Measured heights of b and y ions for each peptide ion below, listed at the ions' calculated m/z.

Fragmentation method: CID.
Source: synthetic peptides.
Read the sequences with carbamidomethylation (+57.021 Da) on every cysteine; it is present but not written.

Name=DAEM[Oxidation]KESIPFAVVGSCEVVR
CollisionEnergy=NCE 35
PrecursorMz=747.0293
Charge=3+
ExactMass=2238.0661
| peak_mz | Height % | label |
| :--- | :--- | :--- |
| 274.19 | 12 | y2 |
| 316.11 | 6 | b3 |
| 373.26 | 4 | y3 |
| 453.23 | 7 | y8²⁺ |
| 502.30 | 11 | y4 |
| 509.23 | 1 | b9²⁺ |
| 538.28 | 1 | y10²⁺ |
| 582.77 | 2 | b10²⁺ |
| 611.82 | 6 | y11²⁺ |
| 618.28 | 23 | b11²⁺ |
| 660.34 | 22 | y12²⁺ |
| 662.33 | 21 | y5 |
| 667.82 | 58 | b12²⁺ |
| 716.88 | 4 | y13²⁺ |
| 717.35 | 57 | b13²⁺ |
| 720.29 | 3 | b6 |
| 789.38 | 15 | b15²⁺ |
| 806.38 | 100 | y7 |
| 807.32 | 43 | b7 |
| 869.39 | 5 | b16²⁺ |
| 888.97 | 5 | y16²⁺ |
| 905.45 | 30 | y8 |
| 920.40 | 40 | b8 |
| 933.92 | 10 | b17²⁺ |
| 983.45 | 34 | b18²⁺ |
| 1004.52 | 8 | y9 |
| 1032.98 | 44 | b19²⁺ |
| 1075.56 | 2 | y10 |
| 1164.52 | 2 | b10 |
| 1235.56 | 4 | b11 |
| 1334.63 | 5 | b12 |
$$$$

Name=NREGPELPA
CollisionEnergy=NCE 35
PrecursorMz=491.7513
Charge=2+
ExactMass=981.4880
| peak_mz | Height % | label |
| :--- | :--- | :--- |
| 187.11 | 52 | y2 |
| 271.15 | 1 | b2 |
| 300.19 | 5 | y3 |
| 398.70 | 6 | b7²⁺ |
| 400.19 | 2 | b3 |
| 447.23 | 19 | b8²⁺ |
| 457.22 | 3 | b4 |
| 526.29 | 3 | y5 |
| 583.31 | 1 | y6 |
| 683.31 | 7 | b6 |
| 712.35 | 2 | y7 |
| 796.39 | 100 | b7 |
$$$$

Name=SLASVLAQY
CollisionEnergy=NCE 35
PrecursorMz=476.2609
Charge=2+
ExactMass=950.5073
| peak_mz | Height % | label |
| :--- | :--- | :--- |
| 182.08 | 48 | y1 |
| 201.12 | 10 | b2 |
| 272.16 | 6 | b3 |
| 310.14 | 27 | y2 |
| 359.19 | 12 | b4 |
| 381.18 | 74 | y3 |
| 458.26 | 88 | b5 |
| 494.26 | 100 | y4 |
| 571.34 | 77 | b6 |
| 593.33 | 15 | y5 |
| 642.38 | 26 | b7 |
| 680.36 | 11 | y6 |
| 751.40 | 19 | y7 |
| 770.44 | 71 | b8 |
$$$$

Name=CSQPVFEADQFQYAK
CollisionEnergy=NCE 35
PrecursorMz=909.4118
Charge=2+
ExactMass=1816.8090
| peak_mz | Height % | label |
| :--- | :--- | :--- |
| 376.13 | 18 | b3 |
| 381.21 | 6 | y3 |
| 473.18 | 3 | b4 |
| 509.27 | 6 | y4 |
| 572.25 | 11 | b5 |
| 656.34 | 12 | y5 |
| 719.32 | 11 | b6 |
| 721.85 | 18 | y12²⁺ |
| 784.40 | 12 | y6 |
| 785.88 | 14 | y13²⁺ |
| 848.36 | 13 | b7 |
| 899.43 | 22 | y7 |
| 919.40 | 3 | b8 |
| 970.46 | 33 | y8 |
| 1034.42 | 6 | b9 |
| 1099.51 | 43 | y9 |
| 1162.48 | 5 | b10 |
| 1246.57 | 52 | y10 |
| 1309.55 | 6 | b11 |
| 1345.64 | 4 | y11 |
| 1437.61 | 8 | b12 |
| 1442.70 | 100 | y12 |
| 1570.75 | 2 | y13 |
| 1600.67 | 4 | b13 |
| 1671.71 | 4 | b14 |
$$$$

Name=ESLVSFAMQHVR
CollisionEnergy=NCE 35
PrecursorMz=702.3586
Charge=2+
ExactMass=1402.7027
| peak_mz | Height % | label |
| :--- | :--- | :--- |
| 274.19 | 5 | y2 |
| 330.17 | 7 | b3 |
| 411.25 | 21 | y3 |
| 429.23 | 4 | b4 |
| 444.73 | 2 | y7²⁺ |
| 488.25 | 12 | y8²⁺ |
| 516.27 | 2 | b5 |
| 537.78 | 17 | y9²⁺ |
| 539.30 | 21 | y4 |
| 594.32 | 14 | y10²⁺ |
| 637.84 | 7 | y11²⁺ |
| 663.33 | 2 | b6 |
| 670.35 | 31 | y5 |
| 734.37 | 3 | b7 |
| 741.38 | 43 | y6 |
| 865.41 | 2 | b8 |
| 888.45 | 35 | y7 |
| 975.48 | 100 | y8 |
| 993.47 | 2 | b9 |
| 1074.55 | 16 | y9 |
| 1130.53 | 6 | b10 |
| 1187.64 | 1 | y10 |
| 1229.60 | 11 | b11 |
$$$$